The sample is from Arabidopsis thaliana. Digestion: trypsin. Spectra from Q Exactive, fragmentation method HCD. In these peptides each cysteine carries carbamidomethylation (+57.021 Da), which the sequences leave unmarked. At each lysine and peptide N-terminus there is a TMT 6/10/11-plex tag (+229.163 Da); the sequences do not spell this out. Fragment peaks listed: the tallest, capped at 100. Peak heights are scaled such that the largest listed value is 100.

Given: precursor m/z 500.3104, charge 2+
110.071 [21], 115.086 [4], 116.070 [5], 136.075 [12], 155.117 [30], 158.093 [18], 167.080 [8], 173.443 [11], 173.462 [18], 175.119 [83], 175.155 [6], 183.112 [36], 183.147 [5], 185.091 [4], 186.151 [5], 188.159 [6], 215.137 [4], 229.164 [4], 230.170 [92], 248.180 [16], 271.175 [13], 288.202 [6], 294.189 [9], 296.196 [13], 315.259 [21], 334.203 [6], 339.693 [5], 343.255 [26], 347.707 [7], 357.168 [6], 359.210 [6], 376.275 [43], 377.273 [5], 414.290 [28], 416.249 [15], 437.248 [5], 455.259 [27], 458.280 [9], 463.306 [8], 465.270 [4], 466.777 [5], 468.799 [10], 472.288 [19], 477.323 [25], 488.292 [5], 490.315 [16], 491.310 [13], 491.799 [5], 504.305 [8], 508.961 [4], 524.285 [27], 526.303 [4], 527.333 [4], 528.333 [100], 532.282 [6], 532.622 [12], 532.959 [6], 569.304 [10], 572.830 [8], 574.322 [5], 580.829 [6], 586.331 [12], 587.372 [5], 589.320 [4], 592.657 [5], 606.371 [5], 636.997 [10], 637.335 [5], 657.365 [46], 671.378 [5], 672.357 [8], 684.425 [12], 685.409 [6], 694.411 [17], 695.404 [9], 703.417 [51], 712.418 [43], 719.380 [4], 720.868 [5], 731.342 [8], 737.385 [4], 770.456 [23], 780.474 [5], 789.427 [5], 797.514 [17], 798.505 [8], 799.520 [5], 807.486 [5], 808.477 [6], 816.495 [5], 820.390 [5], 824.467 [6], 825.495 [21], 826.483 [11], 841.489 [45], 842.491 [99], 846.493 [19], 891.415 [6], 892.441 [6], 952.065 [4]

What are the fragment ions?
528.333 b3, 230.170 whole tag, 175.119 y1, 657.365 y6, 712.418 b5, 414.290 b2, 455.259 y4-NH3, 343.255 b1, 315.259 a1, 825.495 b6, 472.288 y4, 158.093 y1-NH3, 694.411 b5-H2O, 491.310 parent-H2O^2, 271.175 y2-NH3, 684.425 a5, 586.331 y5, 569.304 y5-NH3, 288.202 y2, 808.477 b6-NH3, 491.799 parent-NH3^2, 807.486 b6-H2O

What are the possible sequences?
1) IANPSLR (prob. 90%)

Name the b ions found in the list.
b1, b2, b3, b5 and b6.

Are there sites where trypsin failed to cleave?
It has none.

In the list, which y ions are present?
y1, y2, y4, y5 and y6.